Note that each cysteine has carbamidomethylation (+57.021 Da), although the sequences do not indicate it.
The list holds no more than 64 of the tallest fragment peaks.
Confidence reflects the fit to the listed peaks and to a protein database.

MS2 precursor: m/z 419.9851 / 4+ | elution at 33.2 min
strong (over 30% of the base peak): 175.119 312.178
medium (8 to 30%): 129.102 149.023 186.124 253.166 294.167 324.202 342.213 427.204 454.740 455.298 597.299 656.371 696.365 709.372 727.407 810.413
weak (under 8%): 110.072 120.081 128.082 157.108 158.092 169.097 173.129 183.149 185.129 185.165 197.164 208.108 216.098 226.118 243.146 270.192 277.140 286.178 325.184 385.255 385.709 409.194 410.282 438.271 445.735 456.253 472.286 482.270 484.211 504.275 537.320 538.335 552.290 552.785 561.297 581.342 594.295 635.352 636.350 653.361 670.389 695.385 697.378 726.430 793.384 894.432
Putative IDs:
#1 KNVLTNVLRPDN[Deamidated]HR | near certain
Modified residues: deamidation on N12 | Theoretical neutral mass: 1675.9118 Da | Bonds covered: 9 of 13 | Taxon: Homo sapiens | Order taken from the database: K1-N2, L8-D11
Peak annotations: imm(H) at 110.072 | y(1)-H2O at 157.108 | y(1)-NH3 at 158.092 | y(1) at 175.119 | internal TN at 216.098 | b(2)-NH3 at 226.118 | b(2) at 243.146 | internal LR at 270.192 | y(2)-H2O at 294.167 | y(2) at 312.178 | b(3)-H2O at 324.202 | b(3)-NH3 at 325.184 | b(3) at 342.213 | y(3)-H2O at 409.194 | y(3) at 427.204 | b(4)-NH3 at 438.271 | y(7)-H2O(2+) at 445.735 | y(7)(2+) at 454.740 | b(4) at 455.298 | internal LRPD at 482.270 | internal RPDN[Deamidated] at 484.211 | y(8)(2+) at 504.275 | b(5)-H2O at 538.335 | y(9)-H2O(2+) at 552.290 | y(9)-NH3(2+) at 552.785 | y(9)(2+) at 561.297 | b(6)-NH3 at 653.361 | b(6) at 670.389

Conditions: In terms of species, the sample is from Homo sapiens. Digestion enzyme: trypsin. The experiment used HCD for fragmentation.